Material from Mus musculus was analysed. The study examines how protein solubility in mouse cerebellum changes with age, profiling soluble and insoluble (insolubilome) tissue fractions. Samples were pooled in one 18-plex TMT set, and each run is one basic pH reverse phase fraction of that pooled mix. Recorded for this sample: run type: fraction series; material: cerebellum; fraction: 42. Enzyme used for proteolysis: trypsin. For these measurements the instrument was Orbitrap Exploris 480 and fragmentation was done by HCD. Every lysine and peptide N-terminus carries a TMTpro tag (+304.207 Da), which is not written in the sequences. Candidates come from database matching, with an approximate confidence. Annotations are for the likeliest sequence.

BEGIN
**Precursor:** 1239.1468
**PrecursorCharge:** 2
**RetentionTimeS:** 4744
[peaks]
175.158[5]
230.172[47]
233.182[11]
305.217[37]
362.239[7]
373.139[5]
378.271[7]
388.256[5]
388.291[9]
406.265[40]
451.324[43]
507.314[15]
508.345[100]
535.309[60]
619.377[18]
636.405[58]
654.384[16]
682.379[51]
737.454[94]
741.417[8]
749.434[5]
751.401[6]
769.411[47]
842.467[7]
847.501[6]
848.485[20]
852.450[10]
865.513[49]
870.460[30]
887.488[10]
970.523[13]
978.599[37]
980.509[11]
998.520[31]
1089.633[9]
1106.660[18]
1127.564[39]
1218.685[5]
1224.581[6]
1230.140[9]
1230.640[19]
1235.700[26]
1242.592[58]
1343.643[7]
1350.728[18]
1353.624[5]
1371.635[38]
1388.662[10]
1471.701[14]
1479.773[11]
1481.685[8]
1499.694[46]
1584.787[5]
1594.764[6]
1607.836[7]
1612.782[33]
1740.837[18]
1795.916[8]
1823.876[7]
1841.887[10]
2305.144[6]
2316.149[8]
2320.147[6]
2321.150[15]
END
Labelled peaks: {"451.324": "y1", "508.345": "y2", "636.405": "y3", "737.454": "y4", "865.513": "y5", "978.599": "y6", "1106.660": "y7", "1235.700": "y8", "1350.728": "y9", "1479.773": "y10", "1607.836": "y11", "1795.916": "y13", "406.265": "b1", "535.309": "b2", "682.379": "b3", "769.411": "b4", "870.460": "b5", "998.520": "b6", "1127.564": "b7", "1242.592": "b8", "1371.635": "b9", "1499.694": "b10", "1612.782": "b11", "1740.837": "b12", "1841.887": "b13", "619.377": "y3-17", "847.501": "y5-18", "848.485": "y5-17", "1089.633": "y7-17", "1218.685": "y8-17", "751.401": "b4-18", "852.450": "b5-18", "980.509": "b6-18", "1224.581": "b8-18", "1353.624": "b9-18", "1481.685": "b10-18", "1594.764": "b11-18", "1823.876": "b13-18", "378.271": "a1", "507.314": "a2", "654.384": "a3", "741.417": "a4", "842.467": "a5", "970.523": "a6", "1343.643": "a9", "1471.701": "a10", "1584.787": "a11", "1230.140": "p-18^2", "1230.640": "p-17^2", "373.139": "internal QED", "305.217": "cleaved tag"}
Leading candidate: TEFSTQEDEQLQTQGK (0.99)
Modified residues: only the fixed ones; Molecular formula: C93[13C]14H171N23[15N]4O39; Error: +8.6 ppm; Intensity explained: 90%; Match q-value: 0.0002; Neutral mass: 2476.279 Da